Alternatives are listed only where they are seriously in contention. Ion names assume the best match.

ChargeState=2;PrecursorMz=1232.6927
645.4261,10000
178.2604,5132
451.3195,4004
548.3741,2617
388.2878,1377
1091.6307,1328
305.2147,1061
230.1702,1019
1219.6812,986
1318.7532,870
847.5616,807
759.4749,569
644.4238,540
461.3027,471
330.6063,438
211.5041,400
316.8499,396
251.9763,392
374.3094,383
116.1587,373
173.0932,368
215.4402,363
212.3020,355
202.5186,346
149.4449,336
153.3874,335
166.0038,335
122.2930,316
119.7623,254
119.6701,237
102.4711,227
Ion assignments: 645.4261 y3, 451.3195 y1, 548.3741 y2, 1091.6307 b7, 305.2147 cleaved tag, 1219.6812 b8, 1318.7532 b9, 847.5616 b5, 759.4749 y4
Candidates, best first:
1. TVTIK[TMTpro]EDQVMQQNPPK[TMTpro]	99%
Elemental formula: C95[13C]14H184N24[15N]4O33S; Matched intensity: 61%; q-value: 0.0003; Protein: Myosin-6 (Myh6, Q02566); Protein positions: 68-83; Taxon: Mus musculus; Precursor neutral mass: 2463.371 Da; Stretches of unproven order: T1-K5, E6-D7, M10-Q12

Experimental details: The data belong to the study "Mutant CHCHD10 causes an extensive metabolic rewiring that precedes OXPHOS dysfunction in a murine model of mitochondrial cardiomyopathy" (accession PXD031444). The sample was obtained from Mus musculus. Recorded for this sample: material: heart. The peptides result from digestion with trypsin. The peptide ions were fragmented by HCD; the mass spectrometer was Orbitrap Fusion Lumos.